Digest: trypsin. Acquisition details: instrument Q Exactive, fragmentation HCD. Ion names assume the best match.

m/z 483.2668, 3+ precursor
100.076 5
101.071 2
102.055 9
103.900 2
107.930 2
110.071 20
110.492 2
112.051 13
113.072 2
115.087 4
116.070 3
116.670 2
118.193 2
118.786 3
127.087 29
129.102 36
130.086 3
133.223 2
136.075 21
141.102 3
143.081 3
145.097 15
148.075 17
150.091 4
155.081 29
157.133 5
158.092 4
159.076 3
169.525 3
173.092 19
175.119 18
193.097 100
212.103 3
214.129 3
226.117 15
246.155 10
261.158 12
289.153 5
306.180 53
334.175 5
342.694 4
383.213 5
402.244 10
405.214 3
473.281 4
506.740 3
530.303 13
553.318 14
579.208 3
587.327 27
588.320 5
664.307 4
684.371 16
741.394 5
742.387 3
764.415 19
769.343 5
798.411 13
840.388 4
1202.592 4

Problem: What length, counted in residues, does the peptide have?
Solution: Length: 17 residues.

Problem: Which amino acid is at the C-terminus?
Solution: It is arginine (R).

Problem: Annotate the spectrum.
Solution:
ion	m/z
y1-NH3	158.09
y1	175.12
GPG internal	212.10
b2	214.13
y2	246.16
y8-NH3++	334.18
y8++	342.69
y4	402.24
y5	473.28
y6	530.30
b6	553.32
y7	587.33
y8	684.37
y9	741.39
b9	764.42
y10	798.41

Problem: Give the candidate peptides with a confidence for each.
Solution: GRKGPGPGGPGGAGVAR
ID confidence: 99%

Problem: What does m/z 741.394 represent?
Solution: What appears at m/z 741.394 is y9, namely the last 9 residues (GPGGAGVAR), charge 1+.

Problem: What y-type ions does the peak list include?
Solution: y1, y2, y4, y5, y6, y7, y8, y9 and y10.

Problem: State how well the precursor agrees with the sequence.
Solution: Since the calculated m/z is 483.2674, the error works out to -1.3 ppm.

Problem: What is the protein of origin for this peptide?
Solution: Neurogranin (NRGN, Q92686), residues 52 to 68.